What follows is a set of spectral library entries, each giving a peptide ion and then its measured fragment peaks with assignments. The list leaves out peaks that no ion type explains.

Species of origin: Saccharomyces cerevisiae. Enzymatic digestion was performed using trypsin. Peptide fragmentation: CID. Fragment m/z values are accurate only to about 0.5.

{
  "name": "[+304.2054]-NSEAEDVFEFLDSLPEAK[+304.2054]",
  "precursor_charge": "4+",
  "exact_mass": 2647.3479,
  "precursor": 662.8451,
  "msms": [[374.85, 56, "y4^2"], [451.29, 100, "y1"], [452.32, 15, "y1+i"], [522.34, 28, "y2"], [532.39, 23, "y7^2"], [651.50, 16, "y3"], [706.21, 15, "b4"], [737.00, 16, "b10^2"], [748.39, 35, "y4"], [749.32, 13, "y4+i"], [793.36, 35, "b11^2"], [800.47, 45, "y11^2"], [894.56, 21, "b13^2"], [950.29, 14, "b6"]]
}
How sure: high, 99%